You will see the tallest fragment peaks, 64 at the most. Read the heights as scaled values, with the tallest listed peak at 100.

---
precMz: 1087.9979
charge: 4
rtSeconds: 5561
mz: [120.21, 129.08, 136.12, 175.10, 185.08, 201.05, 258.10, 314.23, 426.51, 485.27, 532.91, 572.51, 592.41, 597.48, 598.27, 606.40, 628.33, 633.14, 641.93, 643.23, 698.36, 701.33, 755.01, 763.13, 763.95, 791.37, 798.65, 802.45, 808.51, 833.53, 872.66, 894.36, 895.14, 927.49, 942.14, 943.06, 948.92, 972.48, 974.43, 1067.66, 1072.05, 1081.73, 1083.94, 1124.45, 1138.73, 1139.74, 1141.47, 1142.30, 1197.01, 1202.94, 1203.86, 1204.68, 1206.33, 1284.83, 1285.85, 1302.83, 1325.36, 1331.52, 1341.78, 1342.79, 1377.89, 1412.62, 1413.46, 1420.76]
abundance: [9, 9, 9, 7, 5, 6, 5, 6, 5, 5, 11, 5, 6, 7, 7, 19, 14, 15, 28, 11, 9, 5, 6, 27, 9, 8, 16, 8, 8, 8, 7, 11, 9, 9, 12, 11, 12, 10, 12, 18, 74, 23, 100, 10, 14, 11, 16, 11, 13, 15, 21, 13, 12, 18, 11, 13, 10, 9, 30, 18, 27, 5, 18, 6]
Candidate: QM[+15.9949]REMEENFALEAANYEDTIGRLQDEIQNMKEEMAR 60%; alternatively QMREM[+15.9949]EENFALEAANYEDTIGRLQDEIQNMKEEMAR 40%
The doubt is over which residue is modified.
Protein: Vimentin (Vim, Q3TFD9)
Fragment assignments, taking the likeliest candidate: 175.10 is y1 | 894.36 is y7 | 974.43 is y16++ | 1081.73 is y18++ | 1203.86 is y20++ | 1341.78 is y22++ | 1377.89 is y23++ | 1413.46 is y24++ | 532.91 is b8++ | 606.40 is b9++ | 641.93 is b10++ | 698.36 is b11++ | 798.65 is b13++ | 972.48 is b16++ | 872.66 is b22+++ | 1072.05 is b27+++ | 258.10 is b2-H2O | 763.13 is b12++ or y6 | 120.21 is imm F | 136.12 is imm Y

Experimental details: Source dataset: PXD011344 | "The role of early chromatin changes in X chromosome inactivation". Sample origin: Mus musculus. Recorded for this sample: strain: TX1072 female embryonic stem cell line or derived clone; material: embryonic stem cell nuclear extract; extract: anti-FLAG immunoprecipitation, on-bead digest. Protein digestion was performed with trypsin. Note that the data were acquired on Orbitrap Fusion with HCD fragmentation. The fragment scans are low resolution (about ±0.5 m/z).